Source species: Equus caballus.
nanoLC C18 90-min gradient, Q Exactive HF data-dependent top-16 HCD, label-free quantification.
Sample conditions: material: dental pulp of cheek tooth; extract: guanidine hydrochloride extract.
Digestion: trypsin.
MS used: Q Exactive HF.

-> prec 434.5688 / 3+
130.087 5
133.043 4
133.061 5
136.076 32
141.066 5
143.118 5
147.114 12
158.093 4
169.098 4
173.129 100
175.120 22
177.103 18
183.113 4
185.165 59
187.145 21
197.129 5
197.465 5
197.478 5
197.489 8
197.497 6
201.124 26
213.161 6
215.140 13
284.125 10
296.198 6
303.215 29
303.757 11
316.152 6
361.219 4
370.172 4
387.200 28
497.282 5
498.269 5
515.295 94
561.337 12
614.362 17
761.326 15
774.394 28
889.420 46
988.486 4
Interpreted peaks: y1 +K = 147.114, y2 +R = 303.215, y4 +PD = 515.295, y5 +V = 614.362, y6 +C[Carbamidomethyl] = 774.394, y7 +D = 889.420, y8 +V = 988.486, b2 +VL = 213.161, y1-NH3 = 130.087, y4-H2O = 497.282, y4-NH3 = 498.269, b3-H2O = 296.198, a2 = 185.165, internal TV-CO = 173.129, internal TV-H2O = 183.113, internal LT-CO = 187.145, internal VP = 197.129, internal TV = 201.124, internal LT = 215.140, internal TVD = 316.152, immonium C(cam) = 133.043
Hits:
1) VLTVDC[Carbamidomethyl]VPDRK (very strong)
PTMs: carbamidomethylation on C6
Calculated mass: 1300.6809 Da
Precursor error: +2.8 ppm
Matched intensity: 71%
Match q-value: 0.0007
Observed mass: 1300.685 Da